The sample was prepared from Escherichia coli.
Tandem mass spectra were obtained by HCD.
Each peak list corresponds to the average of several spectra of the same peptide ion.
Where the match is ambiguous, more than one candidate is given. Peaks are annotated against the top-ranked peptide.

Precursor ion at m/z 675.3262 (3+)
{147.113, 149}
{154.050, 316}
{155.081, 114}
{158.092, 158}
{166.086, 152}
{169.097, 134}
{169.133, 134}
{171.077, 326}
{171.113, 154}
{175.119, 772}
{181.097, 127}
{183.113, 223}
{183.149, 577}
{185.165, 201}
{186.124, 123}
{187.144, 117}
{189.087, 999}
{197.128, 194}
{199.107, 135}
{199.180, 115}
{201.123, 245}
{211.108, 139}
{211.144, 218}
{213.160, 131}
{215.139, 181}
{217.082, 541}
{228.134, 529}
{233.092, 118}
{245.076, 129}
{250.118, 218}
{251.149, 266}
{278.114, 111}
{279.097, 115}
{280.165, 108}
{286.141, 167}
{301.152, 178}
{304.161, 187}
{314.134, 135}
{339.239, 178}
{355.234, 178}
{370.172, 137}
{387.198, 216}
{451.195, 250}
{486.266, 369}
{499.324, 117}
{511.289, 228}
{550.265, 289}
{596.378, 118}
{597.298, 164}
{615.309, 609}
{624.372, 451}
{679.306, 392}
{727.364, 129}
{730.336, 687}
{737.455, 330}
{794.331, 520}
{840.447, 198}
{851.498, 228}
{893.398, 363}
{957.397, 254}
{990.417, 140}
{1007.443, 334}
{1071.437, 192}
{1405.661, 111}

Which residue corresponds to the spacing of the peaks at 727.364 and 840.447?
The interval measures 113.083 and matches leucine or isoleucine (L/I), residue mass 113.084.

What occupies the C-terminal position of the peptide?
Arginine (R).

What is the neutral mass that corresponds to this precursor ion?
M = (m/z − 1.00728) × 3 = 2022.957 Da.

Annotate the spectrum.
175.119: y1, 304.161: y2, 451.195: y3, 550.265: y4, 679.306: y5, 794.331: y6, 957.397: y7, 1071.437: y8, 217.082: b2, 314.134: b3, 727.364: b7, 840.447: b8, 158.092: y1-17, 387.198: y3-64, 486.266: y4-64, 615.309: y5-64, 730.336: y6-64, 893.398: y7-64, 1007.443: y8-64, 1405.661: y12-64, 189.087: a2, 286.141: a3, 301.152: internal-KGD, 339.239: internal-PIK, 511.289: internal-PIKGD, 624.372: internal-PIKGDL

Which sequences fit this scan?
SEPIKGDLLNYDEVM(ox)ER
Confidence: almost certain